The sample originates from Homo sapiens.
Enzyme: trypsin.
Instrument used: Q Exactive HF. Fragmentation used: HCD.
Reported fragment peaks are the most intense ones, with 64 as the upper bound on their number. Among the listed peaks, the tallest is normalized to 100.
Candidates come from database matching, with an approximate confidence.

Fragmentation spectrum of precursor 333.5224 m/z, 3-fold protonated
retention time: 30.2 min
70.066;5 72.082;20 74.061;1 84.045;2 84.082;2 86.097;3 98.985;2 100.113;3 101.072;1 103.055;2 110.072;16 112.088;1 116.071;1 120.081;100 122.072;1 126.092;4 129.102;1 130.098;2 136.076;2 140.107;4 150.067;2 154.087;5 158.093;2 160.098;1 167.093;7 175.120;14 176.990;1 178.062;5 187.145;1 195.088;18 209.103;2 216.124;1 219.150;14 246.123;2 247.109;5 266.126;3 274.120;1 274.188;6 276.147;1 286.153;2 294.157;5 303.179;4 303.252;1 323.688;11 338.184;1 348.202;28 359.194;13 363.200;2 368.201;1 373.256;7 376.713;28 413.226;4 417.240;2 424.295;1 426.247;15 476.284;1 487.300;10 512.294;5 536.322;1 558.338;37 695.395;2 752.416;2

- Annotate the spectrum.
  y1 at 175.120, y2 at 303.179, y3 at 487.300, y4 at 558.338, y5 at 695.395, y5^2+ at 348.202, y6 at 752.416, y6^2+ at 376.713, y7^2+ at 426.247, y1-17 at 158.093, y6-17^2+ at 368.201, b3-18 at 286.153, a2 at 219.150, internal-GH-28 at 167.093, internal-GH at 195.088, internal-HA at 209.103, internal-GHA at 266.126, internal-VGH at 294.157, Imm-V at 72.082, Imm-Q-17 at 84.045, Imm-Q at 101.072, Imm-H at 110.072, Imm-R-17 at 112.088, Imm-F at 120.081

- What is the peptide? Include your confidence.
  FVGHAK(+56.03)QR 90%

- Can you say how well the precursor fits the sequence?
  The error is -0.4 ppm relative to the theoretical m/z of 333.5225.

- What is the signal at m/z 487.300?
  m/z 487.300 is identified as y3, representing the last 3 residues (KQR), charge 1+.

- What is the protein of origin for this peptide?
  CCA tRNA nucleotidyltransferase 1, mitochondrial (TRNT1, Q96Q11), residues 183 to 190.